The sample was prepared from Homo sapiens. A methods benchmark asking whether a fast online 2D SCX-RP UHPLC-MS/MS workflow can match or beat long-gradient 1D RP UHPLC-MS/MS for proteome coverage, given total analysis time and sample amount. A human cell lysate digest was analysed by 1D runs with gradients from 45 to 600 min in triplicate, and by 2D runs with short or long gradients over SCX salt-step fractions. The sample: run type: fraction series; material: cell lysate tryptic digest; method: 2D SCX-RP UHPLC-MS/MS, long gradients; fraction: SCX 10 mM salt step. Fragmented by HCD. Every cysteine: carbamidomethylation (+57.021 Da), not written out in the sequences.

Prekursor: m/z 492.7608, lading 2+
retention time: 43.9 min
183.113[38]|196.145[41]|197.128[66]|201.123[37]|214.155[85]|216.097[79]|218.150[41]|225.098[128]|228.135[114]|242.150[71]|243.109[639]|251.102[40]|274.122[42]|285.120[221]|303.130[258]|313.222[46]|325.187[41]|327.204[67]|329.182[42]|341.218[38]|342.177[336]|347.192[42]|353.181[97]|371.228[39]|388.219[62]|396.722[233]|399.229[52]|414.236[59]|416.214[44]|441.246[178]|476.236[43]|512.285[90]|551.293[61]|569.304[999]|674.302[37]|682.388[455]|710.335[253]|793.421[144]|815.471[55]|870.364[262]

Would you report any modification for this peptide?
Modifications to report: none.

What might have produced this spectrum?
SSQIGAVVSH (very strong, 99%)

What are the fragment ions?
243.109 = y2+ +SH, 342.177 = y3+ +V, 441.246 = y4+ +V, 512.285 = y5+ +A, 569.304 = y6+ +G, 682.388 = y7+ +I, 303.130 = b3+ +SSQ, 416.214 = b4+ +I, 225.098 = y2-H2O+, 551.293 = y6-H2O+, 793.421 = y8-NH3+, 396.722 = y8-H2O++, 285.120 = b3-H2O+, 388.219 = a4+, 214.155 = QI-CO internal, 216.097 = SQ internal, 228.135 = GAV internal, 242.150 = QI internal, 327.204 = GAVV internal, 329.182 = SQI internal, 341.218 = IGAV internal

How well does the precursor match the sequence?
The mass error is +3.5 ppm, as the calculated m/z is 492.7591.

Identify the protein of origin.
Pyridoxine-5'-phosphate oxidase (PNPO, Q9NVS9), residues 164 to 173.